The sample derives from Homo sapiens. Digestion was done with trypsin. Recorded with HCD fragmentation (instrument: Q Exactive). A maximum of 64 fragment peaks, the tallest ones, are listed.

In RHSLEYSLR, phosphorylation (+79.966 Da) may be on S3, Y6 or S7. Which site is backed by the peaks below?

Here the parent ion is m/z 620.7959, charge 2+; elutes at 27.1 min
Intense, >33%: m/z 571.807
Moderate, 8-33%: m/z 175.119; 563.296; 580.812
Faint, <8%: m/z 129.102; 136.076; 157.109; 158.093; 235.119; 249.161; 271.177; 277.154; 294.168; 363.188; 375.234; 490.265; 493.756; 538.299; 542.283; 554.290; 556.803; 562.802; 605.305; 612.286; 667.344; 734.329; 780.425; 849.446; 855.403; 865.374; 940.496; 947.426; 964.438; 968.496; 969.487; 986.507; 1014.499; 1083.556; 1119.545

Putting the modification on S3 matches y4 at 538.299, y5 at 667.344 and y6 at 780.425; putting it on Y6 does not. S3 fits y4 at 538.299, y5 at 667.344 and y6 at 780.425; the alternative, S7, fails to. The site is S3, and the peptide is written RHS[Phospho]LEYSLR.

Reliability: high, 99%
Ions assigned: 136.08 is immonium Y; 157.11 is y1-H2O; 158.09 is y1-NH3; 175.12 is y1; 271.18 is y2-NH3; 294.17 is b2; 363.19 is b3-H3PO4; 375.23 is y3; 493.76 is y8-H3PO4++; 538.30 is y4; 571.81 is p-H3PO4++; 612.29 is p-NH3++; 667.34 is y5; 780.43 is y6; 849.45 is y7-H3PO4; 947.43 is y7; 968.50 is b8-H3PO4; 986.51 is y8-H3PO4